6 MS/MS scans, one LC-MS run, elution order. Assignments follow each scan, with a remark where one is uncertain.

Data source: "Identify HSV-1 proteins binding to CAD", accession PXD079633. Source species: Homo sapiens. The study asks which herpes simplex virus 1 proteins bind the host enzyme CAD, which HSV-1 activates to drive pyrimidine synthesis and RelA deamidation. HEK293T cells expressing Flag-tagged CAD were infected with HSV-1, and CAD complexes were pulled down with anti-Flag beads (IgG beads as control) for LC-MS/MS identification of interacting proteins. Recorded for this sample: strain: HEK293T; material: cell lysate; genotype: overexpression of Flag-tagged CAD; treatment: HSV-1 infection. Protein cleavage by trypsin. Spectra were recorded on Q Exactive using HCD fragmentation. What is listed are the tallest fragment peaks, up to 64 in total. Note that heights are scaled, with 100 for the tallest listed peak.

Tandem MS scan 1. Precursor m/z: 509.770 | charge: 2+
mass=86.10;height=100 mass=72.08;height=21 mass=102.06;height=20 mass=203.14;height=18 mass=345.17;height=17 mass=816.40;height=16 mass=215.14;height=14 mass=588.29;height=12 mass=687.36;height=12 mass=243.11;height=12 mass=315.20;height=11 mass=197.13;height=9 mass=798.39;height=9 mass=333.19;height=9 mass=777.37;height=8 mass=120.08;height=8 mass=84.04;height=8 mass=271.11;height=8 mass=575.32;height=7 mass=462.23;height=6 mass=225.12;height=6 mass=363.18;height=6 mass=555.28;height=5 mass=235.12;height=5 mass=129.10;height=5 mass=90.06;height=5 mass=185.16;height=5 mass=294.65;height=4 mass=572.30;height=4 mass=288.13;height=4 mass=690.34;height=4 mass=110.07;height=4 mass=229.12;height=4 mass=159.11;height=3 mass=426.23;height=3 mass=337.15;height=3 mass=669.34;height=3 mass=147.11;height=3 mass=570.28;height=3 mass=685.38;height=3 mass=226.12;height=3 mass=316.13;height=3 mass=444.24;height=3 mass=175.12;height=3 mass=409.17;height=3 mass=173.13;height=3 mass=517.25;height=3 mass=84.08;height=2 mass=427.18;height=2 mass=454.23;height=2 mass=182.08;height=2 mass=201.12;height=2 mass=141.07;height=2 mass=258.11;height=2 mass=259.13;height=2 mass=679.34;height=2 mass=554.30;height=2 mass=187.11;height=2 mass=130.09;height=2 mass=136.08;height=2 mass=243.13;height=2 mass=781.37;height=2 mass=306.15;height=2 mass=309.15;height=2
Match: HPQPGAVELA
Posterior probability: 99%
Formula: C45H71N13O14
Protein match: Multifunctional protein CAD (CAD, P27708)
Specificity: one end was not made by the enzyme
Residues whose order the peaks leave open: H1-P2, P4-G5
Fragment ions:
mass=86.10;height=100 [imm(L/I)] mass=72.08;height=21 [imm(V)] mass=102.06;height=20 [imm(E)] mass=203.14;height=18 [y2] mass=345.17;height=17 [b3-H2O] mass=816.40;height=16 [b8] mass=215.14;height=14 [internal-EL-CO] mass=588.29;height=12 [b6] mass=687.36;height=12 [b7] mass=243.11;height=12 [n/a] mass=315.20;height=11 [n/a] mass=197.13;height=9 [n/a] mass=798.39;height=9 [b8-H2O] mass=333.19;height=9 [n/a] mass=777.37;height=8 [n/a] mass=120.08;height=8 [n/a] mass=84.04;height=8 [imm(E-H2O)] mass=271.11;height=8 [n/a] mass=575.32;height=7 [n/a] mass=462.23;height=6 [n/a] mass=225.12;height=6 [internal-EL-H2O] mass=363.18;height=6 [b3] mass=555.28;height=5 [n/a] mass=235.12;height=5 [b2] mass=129.10;height=5 [n/a] mass=90.06;height=5 [y1] mass=185.16;height=5 [n/a] mass=294.65;height=4 [b6²⁺] mass=572.30;height=4 [n/a] mass=288.13;height=4 [n/a] mass=690.34;height=4 [n/a] mass=110.07;height=4 [imm(H)] mass=229.12;height=4 [internal-VE] mass=159.11;height=3 [n/a] mass=426.23;height=3 [n/a] mass=337.15;height=3 [n/a] mass=669.34;height=3 [b7-H2O] mass=147.11;height=3 [n/a] mass=570.28;height=3 [b6-H2O] mass=685.38;height=3 [n/a] mass=226.12;height=3 [internal-PQ] mass=316.13;height=3 [n/a] mass=444.24;height=3 [n/a] mass=175.12;height=3 [n/a] mass=409.17;height=3 [n/a] mass=173.13;height=3 [n/a] mass=517.25;height=3 [b5] mass=84.08;height=2 [n/a] mass=427.18;height=2 [n/a] mass=454.23;height=2 [internal-PGAVE] mass=182.08;height=2 [n/a] mass=201.12;height=2 [internal-VE-CO] mass=141.07;height=2 [n/a] mass=258.11;height=2 [n/a] mass=259.13;height=2 [b5²⁺] mass=679.34;height=2 [n/a] mass=554.30;height=2 [n/a] mass=187.11;height=2 [n/a] mass=130.09;height=2 [n/a] mass=136.08;height=2 [n/a] mass=243.13;height=2 [internal-EL] mass=781.37;height=2 [n/a] mass=306.15;height=2 [n/a] mass=309.15;height=2 [n/a]

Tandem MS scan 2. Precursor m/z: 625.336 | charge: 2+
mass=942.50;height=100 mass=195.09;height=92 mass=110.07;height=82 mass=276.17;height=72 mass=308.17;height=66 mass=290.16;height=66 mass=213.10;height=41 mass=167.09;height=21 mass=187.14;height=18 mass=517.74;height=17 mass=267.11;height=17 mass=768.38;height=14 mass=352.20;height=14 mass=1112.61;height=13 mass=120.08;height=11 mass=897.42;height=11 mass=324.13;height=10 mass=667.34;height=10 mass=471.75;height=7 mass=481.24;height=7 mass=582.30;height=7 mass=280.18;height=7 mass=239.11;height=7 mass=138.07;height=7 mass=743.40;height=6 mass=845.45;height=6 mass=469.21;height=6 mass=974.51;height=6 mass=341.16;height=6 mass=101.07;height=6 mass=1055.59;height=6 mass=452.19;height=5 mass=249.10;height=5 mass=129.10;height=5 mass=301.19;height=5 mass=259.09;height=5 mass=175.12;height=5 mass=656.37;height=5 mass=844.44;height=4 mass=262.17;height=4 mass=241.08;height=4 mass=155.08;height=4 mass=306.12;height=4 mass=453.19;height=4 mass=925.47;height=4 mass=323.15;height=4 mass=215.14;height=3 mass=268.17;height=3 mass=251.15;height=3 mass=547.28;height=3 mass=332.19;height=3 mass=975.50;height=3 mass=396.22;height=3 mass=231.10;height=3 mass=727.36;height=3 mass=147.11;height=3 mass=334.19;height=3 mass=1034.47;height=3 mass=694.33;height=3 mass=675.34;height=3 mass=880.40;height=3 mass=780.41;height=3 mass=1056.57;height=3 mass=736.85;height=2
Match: HGIPGLQGVDTR
Posterior probability: 99%
Formula: C53H88N18O17
Protein match: Multifunctional protein CAD (CAD, P27708)
Specificity: one end was not made by the enzyme
Residues whose order the peaks leave open: G5-L6, G8-D10
Fragment ions:
mass=942.50;height=100 [y9] mass=195.09;height=92 [b2] mass=110.07;height=82 [imm(H)] mass=276.17;height=72 [y2] mass=308.17;height=66 [b3] mass=290.16;height=66 [b3-H2O] mass=213.10;height=41 [n/a] mass=167.09;height=21 [a2] mass=187.14;height=18 [n/a] mass=517.74;height=17 [n/a] mass=267.11;height=17 [n/a] mass=768.38;height=14 [n/a] mass=352.20;height=14 [b7²⁺] mass=1112.61;height=13 [y11] mass=120.08;height=11 [n/a] mass=897.42;height=11 [n/a] mass=324.13;height=10 [n/a] mass=667.34;height=10 [n/a] mass=471.75;height=7 [y9²⁺] mass=481.24;height=7 [n/a] mass=582.30;height=7 [n/a] mass=280.18;height=7 [a3] mass=239.11;height=7 [n/a] mass=138.07;height=7 [n/a] mass=743.40;height=6 [n/a] mass=845.45;height=6 [y8] mass=469.21;height=6 [n/a] mass=974.51;height=6 [b10] mass=341.16;height=6 [n/a] mass=101.07;height=6 [imm(Q)] mass=1055.59;height=6 [y10] mass=452.19;height=5 [n/a] mass=249.10;height=5 [n/a] mass=129.10;height=5 [n/a] mass=301.19;height=5 [n/a] mass=259.09;height=5 [n/a] mass=175.12;height=5 [y1] mass=656.37;height=5 [n/a] mass=844.44;height=4 [n/a] mass=262.17;height=4 [n/a] mass=241.08;height=4 [n/a] mass=155.08;height=4 [internal-PG] mass=306.12;height=4 [n/a] mass=453.19;height=4 [n/a] mass=925.47;height=4 [y9-NH3] mass=323.15;height=4 [n/a] mass=215.14;height=3 [n/a] mass=268.17;height=3 [internal-GIP] mass=251.15;height=3 [n/a] mass=547.28;height=3 [y5] mass=332.19;height=3 [n/a] mass=975.50;height=3 [n/a] mass=396.22;height=3 [internal-PGLQ] mass=231.10;height=3 [n/a] mass=727.36;height=3 [n/a] mass=147.11;height=3 [n/a] mass=334.19;height=3 [n/a] mass=1034.47;height=3 [n/a] mass=694.33;height=3 [n/a] mass=675.34;height=3 [y6] mass=880.40;height=3 [n/a] mass=780.41;height=3 [n/a] mass=1056.57;height=3 [n/a] mass=736.85;height=2 [n/a]

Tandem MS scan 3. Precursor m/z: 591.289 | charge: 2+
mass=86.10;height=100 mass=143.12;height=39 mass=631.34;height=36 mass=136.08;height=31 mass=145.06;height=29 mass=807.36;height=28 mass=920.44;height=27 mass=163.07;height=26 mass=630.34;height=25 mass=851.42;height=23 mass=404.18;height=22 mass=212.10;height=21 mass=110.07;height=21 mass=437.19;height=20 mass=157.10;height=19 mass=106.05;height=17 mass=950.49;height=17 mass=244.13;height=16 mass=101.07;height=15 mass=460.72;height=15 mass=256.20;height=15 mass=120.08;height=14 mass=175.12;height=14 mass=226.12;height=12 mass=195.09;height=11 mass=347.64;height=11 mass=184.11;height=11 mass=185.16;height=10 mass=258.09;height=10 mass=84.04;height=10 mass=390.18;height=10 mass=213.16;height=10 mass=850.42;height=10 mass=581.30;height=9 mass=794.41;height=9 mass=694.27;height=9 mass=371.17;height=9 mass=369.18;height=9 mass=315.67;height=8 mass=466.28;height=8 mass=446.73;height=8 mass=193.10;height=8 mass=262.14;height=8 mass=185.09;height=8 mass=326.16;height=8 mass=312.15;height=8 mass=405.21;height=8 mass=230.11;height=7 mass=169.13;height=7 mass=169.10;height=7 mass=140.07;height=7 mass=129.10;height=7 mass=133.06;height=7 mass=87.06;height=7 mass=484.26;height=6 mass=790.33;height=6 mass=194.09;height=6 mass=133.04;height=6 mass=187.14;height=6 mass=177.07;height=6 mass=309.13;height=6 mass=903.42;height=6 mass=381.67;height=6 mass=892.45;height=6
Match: GHNQPC(cam)LLVGS
Posterior probability: 99%
Formula: C49H80N16O16S
Protein match: Multifunctional protein CAD (CAD, P27708)
Specificity: one end was not made by the enzyme
Residues whose order the peaks leave open: G1-H2, P5-C6
Fragment ions:
mass=86.10;height=100 [imm(L/I)] mass=143.12;height=39 [n/a] mass=631.34;height=36 [n/a] mass=136.08;height=31 [n/a] mass=145.06;height=29 [y2-H2O] mass=807.36;height=28 [b7] mass=920.44;height=27 [b8] mass=163.07;height=26 [y2] mass=630.34;height=25 [n/a] mass=851.42;height=23 [n/a] mass=404.18;height=22 [b7²⁺] mass=212.10;height=21 [n/a] mass=110.07;height=21 [imm(H)] mass=437.19;height=20 [b4] mass=157.10;height=19 [internal-VG] mass=106.05;height=17 [y1] mass=950.49;height=17 [n/a] mass=244.13;height=16 [y3-H2O] mass=101.07;height=15 [imm(Q)] mass=460.72;height=15 [b8²⁺] mass=256.20;height=15 [n/a] mass=120.08;height=14 [n/a] mass=175.12;height=14 [n/a] mass=226.12;height=12 [internal-QP] mass=195.09;height=11 [b2] mass=347.64;height=11 [b6²⁺] mass=184.11;height=11 [n/a] mass=185.16;height=10 [internal-LV-CO] mass=258.09;height=10 [internal-PC(cam)] mass=84.04;height=10 [imm(Q-NH3)] mass=390.18;height=10 [n/a] mass=213.16;height=10 [internal-LV] mass=850.42;height=10 [n/a] mass=581.30;height=9 [n/a] mass=794.41;height=9 [n/a] mass=694.27;height=9 [b6] mass=371.17;height=9 [internal-PC(cam)L] mass=369.18;height=9 [n/a] mass=315.67;height=8 [n/a] mass=466.28;height=8 [n/a] mass=446.73;height=8 [n/a] mass=193.10;height=8 [n/a] mass=262.14;height=8 [y3] mass=185.09;height=8 [n/a] mass=326.16;height=8 [n/a] mass=312.15;height=8 [n/a] mass=405.21;height=8 [n/a] mass=230.11;height=7 [n/a] mass=169.13;height=7 [n/a] mass=169.10;height=7 [n/a] mass=140.07;height=7 [n/a] mass=129.10;height=7 [internal-VG-CO] mass=133.06;height=7 [n/a] mass=87.06;height=7 [imm(N)] mass=484.26;height=6 [internal-PC(cam)LL] mass=790.33;height=6 [b7-NH3] mass=194.09;height=6 [n/a] mass=133.04;height=6 [imm(C(cam))] mass=187.14;height=6 [n/a] mass=177.07;height=6 [n/a] mass=309.13;height=6 [b3] mass=903.42;height=6 [b8-NH3] mass=381.67;height=6 [n/a] mass=892.45;height=6 [a8]

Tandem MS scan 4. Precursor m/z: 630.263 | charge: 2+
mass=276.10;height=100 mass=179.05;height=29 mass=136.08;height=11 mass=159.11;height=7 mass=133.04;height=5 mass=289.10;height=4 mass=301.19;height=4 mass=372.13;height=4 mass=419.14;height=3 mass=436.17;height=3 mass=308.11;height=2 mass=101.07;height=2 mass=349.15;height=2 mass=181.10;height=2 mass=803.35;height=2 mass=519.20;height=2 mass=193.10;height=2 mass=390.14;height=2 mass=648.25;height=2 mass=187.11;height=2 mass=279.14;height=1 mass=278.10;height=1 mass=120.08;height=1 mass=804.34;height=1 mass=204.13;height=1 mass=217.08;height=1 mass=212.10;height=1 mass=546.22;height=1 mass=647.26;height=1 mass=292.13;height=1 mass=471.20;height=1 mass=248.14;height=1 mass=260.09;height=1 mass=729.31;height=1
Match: QFC(cam)QTVGYPC(cam)
Posterior probability: 60%
Fragment ions:
mass=276.10;height=100 [y2] mass=179.05;height=29 [y1] mass=136.08;height=11 [imm(Y)] mass=159.11;height=7 [n/a] mass=133.04;height=5 [imm(C(cam))] mass=289.10;height=4 [internal-C(cam)Q] mass=301.19;height=4 [n/a] mass=372.13;height=4 [internal-C(cam)QT-H2O] mass=419.14;height=3 [b3-NH3] mass=436.17;height=3 [b3] mass=308.11;height=2 [internal-FC(cam)] mass=101.07;height=2 [a1] mass=349.15;height=2 [n/a] mass=181.10;height=2 [n/a] mass=803.35;height=2 [b7-H2O] mass=519.20;height=2 [n/a] mass=193.10;height=2 [n/a] mass=390.14;height=2 [internal-C(cam)QT] mass=648.25;height=2 [b5-NH3] mass=187.11;height=2 [n/a] mass=279.14;height=1 [n/a] mass=278.10;height=1 [n/a] mass=120.08;height=1 [imm(F)] mass=804.34;height=1 [b7-NH3] mass=204.13;height=1 [n/a] mass=217.08;height=1 [n/a] mass=212.10;height=1 [n/a] mass=546.22;height=1 [b4-H2O] mass=647.26;height=1 [b5-H2O] mass=292.13;height=1 [n/a] mass=471.20;height=1 [n/a] mass=248.14;height=1 [a2] mass=260.09;height=1 [n/a] mass=729.31;height=1 [n/a]

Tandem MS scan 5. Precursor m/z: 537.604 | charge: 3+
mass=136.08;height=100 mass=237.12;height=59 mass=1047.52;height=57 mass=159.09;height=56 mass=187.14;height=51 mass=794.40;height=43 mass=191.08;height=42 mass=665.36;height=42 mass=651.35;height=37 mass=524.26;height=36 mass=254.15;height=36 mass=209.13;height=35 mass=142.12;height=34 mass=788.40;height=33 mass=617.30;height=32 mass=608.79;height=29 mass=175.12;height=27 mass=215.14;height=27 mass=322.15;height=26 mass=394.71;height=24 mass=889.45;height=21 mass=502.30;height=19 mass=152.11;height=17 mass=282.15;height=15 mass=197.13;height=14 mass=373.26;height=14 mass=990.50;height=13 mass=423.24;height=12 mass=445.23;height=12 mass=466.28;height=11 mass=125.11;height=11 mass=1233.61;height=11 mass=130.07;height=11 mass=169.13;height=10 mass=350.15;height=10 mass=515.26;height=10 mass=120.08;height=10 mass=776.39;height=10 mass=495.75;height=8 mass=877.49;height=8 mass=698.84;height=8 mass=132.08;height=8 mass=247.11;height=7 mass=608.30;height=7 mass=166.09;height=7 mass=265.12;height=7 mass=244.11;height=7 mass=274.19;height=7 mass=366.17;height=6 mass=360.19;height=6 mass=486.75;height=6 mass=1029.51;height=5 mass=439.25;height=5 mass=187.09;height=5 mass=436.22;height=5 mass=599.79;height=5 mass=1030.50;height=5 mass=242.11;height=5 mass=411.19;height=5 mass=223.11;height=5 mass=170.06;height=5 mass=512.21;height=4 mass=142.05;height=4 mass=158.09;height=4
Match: LTYWGTTHDLTFR
Posterior probability: 99%
Formula: C75H107N19O21
Protein match: Multifunctional protein CAD (CAD, P27708)
Specificity: one end was not made by the enzyme
Residues whose order the peaks leave open: L1-T2, D9-L10, T11-F12
Fragment ions:
mass=136.08;height=100 [imm(Y)] mass=237.12;height=59 [internal-TY-CO] mass=1047.52;height=57 [y9] mass=159.09;height=56 [imm(W)] mass=187.14;height=51 [a2] mass=794.40;height=43 [n/a] mass=191.08;height=42 [n/a] mass=665.36;height=42 [n/a] mass=651.35;height=37 [y5] mass=524.26;height=36 [y9²⁺] mass=254.15;height=36 [n/a] mass=209.13;height=35 [n/a] mass=142.12;height=34 [n/a] mass=788.40;height=33 [y6] mass=617.30;height=32 [y10²⁺] mass=608.79;height=29 [y10-NH3²⁺] mass=175.12;height=27 [y1] mass=215.14;height=27 [b2] mass=322.15;height=26 [internal-YW-CO] mass=394.71;height=24 [y6²⁺] mass=889.45;height=21 [y7] mass=502.30;height=19 [n/a] mass=152.11;height=17 [n/a] mass=282.15;height=15 [n/a] mass=197.13;height=14 [b2-H2O] mass=373.26;height=14 [n/a] mass=990.50;height=13 [y8] mass=423.24;height=12 [y3] mass=445.23;height=12 [y7²⁺] mass=466.28;height=11 [n/a] mass=125.11;height=11 [n/a] mass=1233.61;height=11 [y10] mass=130.07;height=11 [n/a] mass=169.13;height=10 [n/a] mass=350.15;height=10 [internal-YW] mass=515.26;height=10 [y9-H2O²⁺] mass=120.08;height=10 [imm(F)] mass=776.39;height=10 [n/a] mass=495.75;height=8 [y8²⁺] mass=877.49;height=8 [n/a] mass=698.84;height=8 [y11²⁺] mass=132.08;height=8 [n/a] mass=247.11;height=7 [internal-TY-H2O] mass=608.30;height=7 [y10-H2O²⁺] mass=166.09;height=7 [n/a] mass=265.12;height=7 [internal-TY] mass=244.11;height=7 [internal-WG] mass=274.19;height=7 [n/a] mass=366.17;height=6 [n/a] mass=360.19;height=6 [b3-H2O] mass=486.75;height=6 [y8-H2O²⁺] mass=1029.51;height=5 [y9-H2O] mass=439.25;height=5 [n/a] mass=187.09;height=5 [n/a] mass=436.22;height=5 [y7-H2O²⁺] mass=599.79;height=5 [n/a] mass=1030.50;height=5 [y9-NH3] mass=242.11;height=5 [n/a] mass=411.19;height=5 [n/a] mass=223.11;height=5 [n/a] mass=170.06;height=5 [n/a] mass=512.21;height=4 [n/a] mass=142.05;height=4 [n/a] mass=158.09;height=4 [y1-NH3]

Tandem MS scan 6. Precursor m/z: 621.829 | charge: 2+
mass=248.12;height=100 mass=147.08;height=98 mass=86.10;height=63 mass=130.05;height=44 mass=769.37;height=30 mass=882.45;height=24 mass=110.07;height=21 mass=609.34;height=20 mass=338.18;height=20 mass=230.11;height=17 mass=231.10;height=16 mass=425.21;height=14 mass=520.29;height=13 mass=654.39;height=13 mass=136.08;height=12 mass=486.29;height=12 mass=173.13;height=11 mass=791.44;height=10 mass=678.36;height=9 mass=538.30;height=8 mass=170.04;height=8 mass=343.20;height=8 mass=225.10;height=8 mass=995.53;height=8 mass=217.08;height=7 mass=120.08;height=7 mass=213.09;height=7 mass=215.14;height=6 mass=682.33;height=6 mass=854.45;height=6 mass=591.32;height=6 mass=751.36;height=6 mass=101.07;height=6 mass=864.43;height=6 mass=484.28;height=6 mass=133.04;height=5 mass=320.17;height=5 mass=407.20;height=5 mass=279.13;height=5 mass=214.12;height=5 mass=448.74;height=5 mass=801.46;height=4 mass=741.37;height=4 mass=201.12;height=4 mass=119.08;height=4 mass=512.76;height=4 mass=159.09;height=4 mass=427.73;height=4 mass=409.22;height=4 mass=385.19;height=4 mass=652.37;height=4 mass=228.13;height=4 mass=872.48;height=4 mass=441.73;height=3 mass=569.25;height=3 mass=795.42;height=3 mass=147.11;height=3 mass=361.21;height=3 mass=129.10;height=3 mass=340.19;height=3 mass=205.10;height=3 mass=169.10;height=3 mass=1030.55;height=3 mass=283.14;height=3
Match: TVHSLAC(cam)LLTQ
Posterior probability: 99%
Formula: C53H91N15O17S
Protein match: Multifunctional protein CAD (CAD, P27708)
Specificity: one end was not made by the enzyme
Residues whose order the peaks leave open: T1-V2
Fragment ions:
mass=248.12;height=100 [y2] mass=147.08;height=98 [y1] mass=86.10;height=63 [imm(L/I)] mass=130.05;height=44 [y1-NH3] mass=769.37;height=30 [b7] mass=882.45;height=24 [b8] mass=110.07;height=21 [imm(H)] mass=609.34;height=20 [b6] mass=338.18;height=20 [b3] mass=230.11;height=17 [y2-H2O] mass=231.10;height=16 [y2-NH3] mass=425.21;height=14 [b4] mass=520.29;height=13 [b5-H2O] mass=654.39;height=13 [n/a] mass=136.08;height=12 [n/a] mass=486.29;height=12 [n/a] mass=173.13;height=11 [a2] mass=791.44;height=10 [n/a] mass=678.36;height=9 [n/a] mass=538.30;height=8 [b5] mass=170.04;height=8 [n/a] mass=343.20;height=8 [y3-H2O] mass=225.10;height=8 [internal-HS] mass=995.53;height=8 [b9] mass=217.08;height=7 [n/a] mass=120.08;height=7 [n/a] mass=213.09;height=7 [n/a] mass=215.14;height=6 [internal-LT] mass=682.33;height=6 [n/a] mass=854.45;height=6 [a8] mass=591.32;height=6 [b6-H2O] mass=751.36;height=6 [b7-H2O] mass=101.07;height=6 [imm(Q)] mass=864.43;height=6 [b8-H2O] mass=484.28;height=6 [n/a] mass=133.04;height=5 [imm(C(cam))] mass=320.17;height=5 [b3-H2O] mass=407.20;height=5 [b4-H2O] mass=279.13;height=5 [n/a] mass=214.12;height=5 [n/a] mass=448.74;height=5 [n/a] mass=801.46;height=4 [n/a] mass=741.37;height=4 [a7] mass=201.12;height=4 [b2] mass=119.08;height=4 [n/a] mass=512.76;height=4 [y9-H2O²⁺] mass=159.09;height=4 [n/a] mass=427.73;height=4 [n/a] mass=409.22;height=4 [internal-HSLA] mass=385.19;height=4 [b7²⁺] mass=652.37;height=4 [n/a] mass=228.13;height=4 [n/a] mass=872.48;height=4 [n/a] mass=441.73;height=3 [b8²⁺] mass=569.25;height=3 [n/a] mass=795.42;height=3 [n/a] mass=147.11;height=3 [n/a] mass=361.21;height=3 [y3] mass=129.10;height=3 [n/a] mass=340.19;height=3 [n/a] mass=205.10;height=3 [n/a] mass=169.10;height=3 [n/a] mass=1030.55;height=3 [n/a] mass=283.14;height=3 [n/a]